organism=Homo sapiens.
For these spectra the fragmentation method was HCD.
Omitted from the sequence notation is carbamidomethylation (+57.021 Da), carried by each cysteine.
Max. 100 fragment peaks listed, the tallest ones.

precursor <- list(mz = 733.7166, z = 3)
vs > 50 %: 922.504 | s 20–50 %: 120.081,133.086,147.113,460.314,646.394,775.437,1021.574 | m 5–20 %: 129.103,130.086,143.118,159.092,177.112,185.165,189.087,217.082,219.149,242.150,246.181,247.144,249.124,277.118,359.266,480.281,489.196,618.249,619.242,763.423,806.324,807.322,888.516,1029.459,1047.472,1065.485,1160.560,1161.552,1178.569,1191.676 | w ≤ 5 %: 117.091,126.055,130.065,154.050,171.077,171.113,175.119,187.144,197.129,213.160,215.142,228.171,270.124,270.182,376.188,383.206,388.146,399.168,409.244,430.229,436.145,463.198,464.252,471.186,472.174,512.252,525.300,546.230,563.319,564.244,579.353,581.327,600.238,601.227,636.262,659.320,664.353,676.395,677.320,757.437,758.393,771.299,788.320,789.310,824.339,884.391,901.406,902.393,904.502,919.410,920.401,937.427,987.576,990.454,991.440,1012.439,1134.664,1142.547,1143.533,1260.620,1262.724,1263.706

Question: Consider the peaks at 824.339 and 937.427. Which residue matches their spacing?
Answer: Here the gap is 113.088, a match for leucine or isoleucine (L/I) with its residue mass of 113.084.

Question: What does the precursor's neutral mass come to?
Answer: The expression (m/z − 1.00728) × 3 evaluates to 2198.128 Da.

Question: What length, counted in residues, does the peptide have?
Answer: The peptide is 20 residues long.

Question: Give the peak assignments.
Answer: 147.113 = y1+ +K, 246.181 = y2+ +V, 359.266 = y3+ +I, 460.314 = y4+ +T, 646.394 = y5+ +W, 775.437 = y6+ +E, 922.504 = y7+ +F, 1021.574 = y8+ +V, 1134.664 = y9+ +L, 1191.676 = y10+ +G, 1262.724 = y11+ +A, 217.082 = b2+ +SE, 388.146 = b4+ +GN, 489.196 = b5+ +T, 636.262 = b6+ +F, 824.339 = b8+ +ST, 937.427 = b9+ +L, 1065.485 = b11+ +AG, 1178.569 = b12+ +L, 129.103 = y1-H2O+, 130.086 = y1-NH3+, 228.171 = y2-H2O+, 904.502 = y7-H2O+, 471.186 = b5-H2O+, 618.249 = b6-H2O+, 619.242 = b6-NH3+, 807.322 = b8-NH3+, 919.410 = b9-H2O+, 920.401 = b9-NH3+, 990.454 = b10-H2O+, 991.440 = b10-NH3+, 1047.472 = b11-H2O+, 1160.560 = b12-H2O+, 1161.552 = b12-NH3+, 1260.620 = b13-NH3+, 189.087 = a2+, 143.118 = internal GL-CO, 171.113 = internal GL, 185.165 = internal LV-CO, 213.160 = internal LV, 219.149 = internal VF-CO, 242.150 = internal LAG, 247.144 = internal VF, 249.124 = internal TF, 270.182 = internal GLV, 277.118 = internal FE, 376.188 = internal VFE, 463.198 = internal FEW, 564.244 = internal FEWT, 120.081 = imm. F, 159.092 = imm. W

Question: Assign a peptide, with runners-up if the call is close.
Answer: SEGNTFSTLAGLVFEWTIVK (confident, 99%)

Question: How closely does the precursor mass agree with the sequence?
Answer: With a calculated m/z of 733.7159, the error comes to +0.9 ppm.

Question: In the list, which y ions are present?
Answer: y1, y2, y3, y4, y5, y6, y7, y8, y9, y10 and y11.

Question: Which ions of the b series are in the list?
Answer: b2, b4, b5, b6, b8, b9, b11 and b12.